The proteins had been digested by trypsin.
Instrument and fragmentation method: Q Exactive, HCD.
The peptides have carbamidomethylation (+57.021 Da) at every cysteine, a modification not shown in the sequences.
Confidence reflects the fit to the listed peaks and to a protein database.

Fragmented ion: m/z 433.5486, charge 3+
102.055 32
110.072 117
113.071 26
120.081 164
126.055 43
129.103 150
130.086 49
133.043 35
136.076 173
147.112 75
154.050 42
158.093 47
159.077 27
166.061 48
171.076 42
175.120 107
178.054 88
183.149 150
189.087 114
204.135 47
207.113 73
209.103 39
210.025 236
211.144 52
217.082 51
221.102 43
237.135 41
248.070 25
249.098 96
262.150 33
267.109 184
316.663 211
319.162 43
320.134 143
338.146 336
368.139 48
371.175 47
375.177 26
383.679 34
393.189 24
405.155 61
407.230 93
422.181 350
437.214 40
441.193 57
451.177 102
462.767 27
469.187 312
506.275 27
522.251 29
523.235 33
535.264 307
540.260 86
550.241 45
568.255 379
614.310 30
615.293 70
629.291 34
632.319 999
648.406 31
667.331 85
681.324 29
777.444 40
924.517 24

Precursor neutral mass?
From (m/z − 1.00728) × 3 we get 1297.624 Da.

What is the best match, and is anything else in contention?
EHAMVVPLCSR (prob. 0.99)

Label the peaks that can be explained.
y5+ = 632.319, b5+ = 568.255, y3+ = 422.181, b3+ = 338.146, b4+ = 469.187, y4+ = 535.264, y5++ = 316.663, b2+ = 267.109, internal PL-CO = 183.149, b3-H2O+ = 320.134, imm. H = 110.072, y1+ = 175.120, b4-H2O+ = 451.177, b2-H2O+ = 249.098, a5+ = 540.260, y5-NH3+ = 615.293, y3-NH3+ = 405.155, a4+ = 441.193, internal PL = 211.144, y1-NH3+ = 158.093, internal PLC = 371.175, b5-H2O+ = 550.241, internal HA = 209.103, imm. C(cam) = 133.043, y2+ = 262.150, a1+ = 102.055, y5-H2O+ = 614.310, internal CS = 248.070

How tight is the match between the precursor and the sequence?
Taking 433.5496 as the calculated m/z, the error equals -2.4 ppm.

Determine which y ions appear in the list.
y1, y2, y3, y4 and y5.

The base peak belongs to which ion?
The ion y5+ gives the peak at m/z 632.319; it corresponds to the last 5 residues (PLCSR), charge 1+.

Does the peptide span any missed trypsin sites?
Missed cleavages: none.